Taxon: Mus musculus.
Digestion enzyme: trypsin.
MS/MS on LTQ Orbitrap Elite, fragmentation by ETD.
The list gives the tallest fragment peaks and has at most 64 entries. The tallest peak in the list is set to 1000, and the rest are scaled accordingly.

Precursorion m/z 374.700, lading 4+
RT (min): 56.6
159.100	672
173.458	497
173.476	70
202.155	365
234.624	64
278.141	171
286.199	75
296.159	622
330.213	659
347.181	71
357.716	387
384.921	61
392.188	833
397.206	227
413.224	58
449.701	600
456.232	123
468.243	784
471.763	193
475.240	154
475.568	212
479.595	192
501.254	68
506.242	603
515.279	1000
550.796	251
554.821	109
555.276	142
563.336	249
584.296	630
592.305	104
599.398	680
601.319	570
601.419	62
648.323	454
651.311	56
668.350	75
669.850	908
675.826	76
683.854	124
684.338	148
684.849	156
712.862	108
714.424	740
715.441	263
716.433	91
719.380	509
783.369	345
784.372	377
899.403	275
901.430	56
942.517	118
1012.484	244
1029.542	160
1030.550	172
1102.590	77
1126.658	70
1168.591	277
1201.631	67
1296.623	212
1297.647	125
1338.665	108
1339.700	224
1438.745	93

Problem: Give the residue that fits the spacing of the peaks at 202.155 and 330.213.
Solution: Between the peaks lies a gap of 128.058, matching glutamine (Q), for which the residue mass is 128.059.

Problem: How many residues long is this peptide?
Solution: The peptide is 13 residues long.

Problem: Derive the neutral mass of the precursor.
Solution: The expression (m/z − 1.00728) × 4 evaluates to 1494.771 Da.

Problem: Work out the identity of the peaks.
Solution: 159.100 z1 | 202.155 c2 | 234.624 z4 2+ | 278.141 z5 2+ | 296.159 z2 | 330.213 c3 | 357.716 c6 2+ | 392.188 z7 2+ | 397.206 z3 | 413.224 y3 | 449.701 z8 2+ | 456.232 z12 3+ | 468.243 z4 | 471.763 c8 2+ | 506.242 z9 2+ | 515.279 c9 2+ | 550.796 c10 2+ | 555.276 z5 | 584.296 z10 2+ | 599.398 c5 | 601.319 c11 2+ | 648.323 z11 2+ | 668.350 y6 | 669.850 c12 2+ | 714.424 c6 | 783.369 z7 | 784.372 z7+H | 899.403 z8+H | 942.517 c8 | 1012.484 z9+H | 1029.542 c9 | 1030.550 c9 isotope | 1168.591 z10+H | 1201.631 c11

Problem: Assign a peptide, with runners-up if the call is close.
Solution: LAQRLDMPSATHR
Estimated probability: 99%

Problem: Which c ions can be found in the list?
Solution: c2, c3, c5, c6, c8, c9, c10, c11 and c12.

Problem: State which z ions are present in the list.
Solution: z1, z2, z3, z4, z5, z7, z8, z9, z10, z11 and z12.